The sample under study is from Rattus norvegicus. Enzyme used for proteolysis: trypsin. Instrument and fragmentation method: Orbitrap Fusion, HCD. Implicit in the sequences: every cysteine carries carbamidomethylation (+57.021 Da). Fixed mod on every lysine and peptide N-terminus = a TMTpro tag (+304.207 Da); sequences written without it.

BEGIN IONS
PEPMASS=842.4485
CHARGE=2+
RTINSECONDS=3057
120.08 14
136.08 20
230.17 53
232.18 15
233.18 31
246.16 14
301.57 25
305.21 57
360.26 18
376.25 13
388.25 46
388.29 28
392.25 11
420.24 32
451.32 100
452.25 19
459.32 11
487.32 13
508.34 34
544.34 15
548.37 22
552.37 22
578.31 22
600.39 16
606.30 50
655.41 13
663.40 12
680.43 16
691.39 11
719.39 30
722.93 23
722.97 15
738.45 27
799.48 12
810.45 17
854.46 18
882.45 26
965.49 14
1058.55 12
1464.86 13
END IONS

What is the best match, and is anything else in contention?
1. DGELYM[Oxidation]FGK [near certain]

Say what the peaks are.
451.32 y1
305.21 whole tag
606.30 b3
508.34 y2
420.24 b1
719.39 b4
738.45 y4-CH4SO
882.45 b5
578.31 a3
136.08 Imm-Y
854.46 a5
810.45 precursor-CH4SO++
965.49 b6-CH4SO
120.08 Imm-F
655.41 y3
392.25 a1
691.39 a4

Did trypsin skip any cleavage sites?
None.